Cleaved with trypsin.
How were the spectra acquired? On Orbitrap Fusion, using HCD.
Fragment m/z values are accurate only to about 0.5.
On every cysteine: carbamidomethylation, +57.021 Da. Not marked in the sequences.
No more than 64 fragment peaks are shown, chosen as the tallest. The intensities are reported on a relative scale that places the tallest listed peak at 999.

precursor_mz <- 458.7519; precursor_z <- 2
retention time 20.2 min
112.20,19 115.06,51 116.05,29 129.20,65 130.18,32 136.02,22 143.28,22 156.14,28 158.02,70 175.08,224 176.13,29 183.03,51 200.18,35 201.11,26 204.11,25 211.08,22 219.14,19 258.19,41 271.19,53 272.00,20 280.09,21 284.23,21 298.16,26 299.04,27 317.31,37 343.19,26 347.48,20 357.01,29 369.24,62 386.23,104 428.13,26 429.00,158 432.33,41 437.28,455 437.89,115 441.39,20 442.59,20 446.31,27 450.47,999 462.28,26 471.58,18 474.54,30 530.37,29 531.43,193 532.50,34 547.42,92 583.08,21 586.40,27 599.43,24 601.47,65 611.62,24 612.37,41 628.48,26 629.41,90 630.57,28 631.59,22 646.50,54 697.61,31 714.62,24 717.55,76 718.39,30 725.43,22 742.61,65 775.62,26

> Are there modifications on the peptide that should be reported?
No reportable modification.

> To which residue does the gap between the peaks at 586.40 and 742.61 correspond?
With a residue mass of 156.10, arginine (R) matches the gap of 156.21.

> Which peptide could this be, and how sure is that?
* AQADSLRR 95%

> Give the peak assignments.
{"y1 +R": 175.08, "y4 +SLR": 531.43, "y5 +D": 646.50, "y6 +A": 717.55, "b2 +AQ": 200.18, "b3 +A": 271.19, "b4 +D": 386.23, "b6 +SL": 586.40, "b7 +R": 742.61, "y5-H2O": 628.48, "y5-NH3": 629.41, "b4-NH3": 369.24, "b7-NH3": 725.43, "y4 M+1": 532.50, "y5-NH3 M+1": 630.57, "y6 M+1": 718.39}